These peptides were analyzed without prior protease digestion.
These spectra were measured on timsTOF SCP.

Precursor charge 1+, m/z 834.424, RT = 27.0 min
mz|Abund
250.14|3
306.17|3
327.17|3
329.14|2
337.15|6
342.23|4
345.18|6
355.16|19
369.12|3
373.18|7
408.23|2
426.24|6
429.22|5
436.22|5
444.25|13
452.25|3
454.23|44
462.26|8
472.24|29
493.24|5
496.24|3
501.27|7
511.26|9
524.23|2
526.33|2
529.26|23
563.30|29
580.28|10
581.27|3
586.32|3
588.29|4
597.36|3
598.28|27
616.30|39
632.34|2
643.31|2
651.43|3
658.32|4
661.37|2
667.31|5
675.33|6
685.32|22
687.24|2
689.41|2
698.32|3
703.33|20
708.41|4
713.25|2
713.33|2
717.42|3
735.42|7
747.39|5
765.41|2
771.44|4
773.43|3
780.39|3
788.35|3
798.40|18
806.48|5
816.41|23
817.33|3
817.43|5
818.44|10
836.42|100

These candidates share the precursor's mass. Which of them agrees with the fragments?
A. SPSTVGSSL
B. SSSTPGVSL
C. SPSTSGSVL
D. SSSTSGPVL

A, sequence SPSTVGSSL. Matched b and y ions stand at 9 for A, 3 for B, 5 for C and 2 for D.

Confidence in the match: 0.99
Marked peaks: y3 (306.17) | y5 (462.26) | y6 (563.30) | y8 (747.39) | b4 (373.18) | b5 (472.24) | b6 (529.26) | b7 (616.30) | b8 (703.33) | y4-H2O (345.18) | y5-H2O (444.25) | y7-H2O (632.34) | b4-H2O (355.16) | b5-H2O (454.23) | b6-H2O (511.26) | b7-H2O (598.28) | b8-H2O (685.32) | a6 (501.27) | a7 (588.29) | a8 (675.33) | precursor-H2O (816.41)